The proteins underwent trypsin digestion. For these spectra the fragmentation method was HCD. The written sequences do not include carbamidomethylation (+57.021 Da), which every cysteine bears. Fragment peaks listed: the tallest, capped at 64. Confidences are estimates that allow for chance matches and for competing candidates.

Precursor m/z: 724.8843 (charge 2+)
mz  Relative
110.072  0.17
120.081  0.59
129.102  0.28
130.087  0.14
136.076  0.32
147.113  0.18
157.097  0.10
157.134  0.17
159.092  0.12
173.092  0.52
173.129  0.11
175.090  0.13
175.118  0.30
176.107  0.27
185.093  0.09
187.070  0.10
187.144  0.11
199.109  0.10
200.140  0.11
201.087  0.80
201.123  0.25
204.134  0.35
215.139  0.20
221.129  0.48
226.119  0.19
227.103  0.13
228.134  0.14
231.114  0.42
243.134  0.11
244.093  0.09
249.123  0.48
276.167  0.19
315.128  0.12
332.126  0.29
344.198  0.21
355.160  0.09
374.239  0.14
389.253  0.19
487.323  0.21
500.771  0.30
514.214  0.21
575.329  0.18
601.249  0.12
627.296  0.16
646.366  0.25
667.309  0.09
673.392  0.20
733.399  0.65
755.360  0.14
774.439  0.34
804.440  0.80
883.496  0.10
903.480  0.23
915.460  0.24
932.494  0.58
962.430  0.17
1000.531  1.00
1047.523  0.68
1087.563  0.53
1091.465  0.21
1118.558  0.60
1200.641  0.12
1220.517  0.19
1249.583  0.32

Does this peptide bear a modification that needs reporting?
No reportable modification.

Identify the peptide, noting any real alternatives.
FTISPETGEIQVK
Certainty: high

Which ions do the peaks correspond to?
imm(F)	120.081
y1-H2O+	129.102
y1-NH3+	130.087
y1+	147.113
a2+	221.129
b2-H2O+	231.114
b2+	249.123
b3-H2O+	344.198
y3+	374.239
y4+	487.323
y9++	500.771
PETGE internal	514.214
PETGEI internal	627.296
y6+	673.392
y7+	774.439
y8+	903.480
y9+	1000.531
y10+	1087.563
y11+	1200.641

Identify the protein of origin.
Protocadherin-1 (PCDH1, Q08174), residues 555 to 567.

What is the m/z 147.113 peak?
Peak m/z 147.113 -> y1+: the last residue (K), charge 1+.

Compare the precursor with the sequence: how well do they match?
The expected m/z is 724.8852, making the error -1.3 ppm.